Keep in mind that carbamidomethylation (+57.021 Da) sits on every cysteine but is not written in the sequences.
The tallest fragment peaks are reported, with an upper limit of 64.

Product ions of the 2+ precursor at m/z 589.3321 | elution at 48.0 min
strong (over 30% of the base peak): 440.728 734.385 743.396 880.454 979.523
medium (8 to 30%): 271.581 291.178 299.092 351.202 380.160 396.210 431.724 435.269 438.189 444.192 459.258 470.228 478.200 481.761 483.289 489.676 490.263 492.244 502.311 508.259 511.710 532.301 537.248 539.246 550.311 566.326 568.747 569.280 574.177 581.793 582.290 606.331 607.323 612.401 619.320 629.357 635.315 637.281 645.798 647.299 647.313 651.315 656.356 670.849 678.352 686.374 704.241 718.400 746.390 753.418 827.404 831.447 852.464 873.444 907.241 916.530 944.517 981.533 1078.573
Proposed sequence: VVVHGGGAGPISK
Chance of being right: 99%
Modifications: none | Molecular formula: C52H88N16O15 | Precursor error: -10.1 ppm | Share of listed intensity explained: 49% | Bond coverage: 10 of 12 | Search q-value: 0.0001 | Precursor neutral mass: 1176.650 Da | Termini: one end was not made by the enzyme
Fragment matches: 431.724 is y10-H2O^2, 435.269 is b4, 440.728 is y10^2, 483.289 is y5-H2O, 490.263 is y11^2, 606.331 is b7, 629.357 is y7, 686.374 is y8, 734.385 is b9, 743.396 is y9, 831.447 is b10, 880.454 is y10, 916.530 is a11, 944.517 is b11, 979.523 is y11, 1078.573 is y12

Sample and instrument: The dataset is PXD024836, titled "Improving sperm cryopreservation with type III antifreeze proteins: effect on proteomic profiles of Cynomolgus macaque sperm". Sample details: organism: Macaca fascicularis; material: sperm. Enzyme: trypsin. The spectra were recorded on timsTOF Pro.